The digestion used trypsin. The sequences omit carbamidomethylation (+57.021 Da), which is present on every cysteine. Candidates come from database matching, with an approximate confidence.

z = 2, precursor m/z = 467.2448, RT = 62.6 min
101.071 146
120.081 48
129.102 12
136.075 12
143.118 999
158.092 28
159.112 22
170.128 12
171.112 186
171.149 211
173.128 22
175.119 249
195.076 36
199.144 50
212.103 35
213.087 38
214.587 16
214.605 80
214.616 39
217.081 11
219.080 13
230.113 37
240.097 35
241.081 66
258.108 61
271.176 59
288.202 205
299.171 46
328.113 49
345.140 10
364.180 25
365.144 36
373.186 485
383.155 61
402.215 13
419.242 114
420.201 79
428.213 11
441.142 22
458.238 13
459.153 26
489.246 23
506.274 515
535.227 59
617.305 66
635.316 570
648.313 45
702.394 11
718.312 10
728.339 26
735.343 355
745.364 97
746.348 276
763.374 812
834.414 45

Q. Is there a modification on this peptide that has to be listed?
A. Modifications to report: none.

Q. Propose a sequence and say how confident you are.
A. GIQESMLR (confident, 99%)

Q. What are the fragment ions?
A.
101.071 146 imm. Q
120.081 48 none
129.102 12 none
136.075 12 none
143.118 999 a2
158.092 28 y1-NH3
159.112 22 none
170.128 12 none
171.112 186 b2
171.149 211 none
173.128 22 none
175.119 249 y1
195.076 36 none
199.144 50 none
212.103 35 none
213.087 38 none
214.587 16 none
214.605 80 none
214.616 39 none
217.081 11 ES internal
219.080 13 SM internal
230.113 37 QE-CO internal
240.097 35 QE-H2O internal
241.081 66 none
258.108 61 QE internal
271.176 59 a3
288.202 205 y2
299.171 46 b3
328.113 49 none
345.140 10 QES internal
364.180 25 none
365.144 36 none
373.186 485 y6-H2O^2
383.155 61 none
402.215 13 y3-NH3
419.242 114 y3
420.201 79 none
428.213 11 b4
441.142 22 none
458.238 13 p-H2O^2
459.153 26 none
489.246 23 y4-NH3
506.274 515 y4
535.227 59 none
617.305 66 y5-H2O
635.316 570 y5
648.313 45 none
702.394 11 none
718.312 10 none
728.339 26 none
735.343 355 none
745.364 97 y6-H2O
746.348 276 y6-NH3
763.374 812 y6
834.414 45 none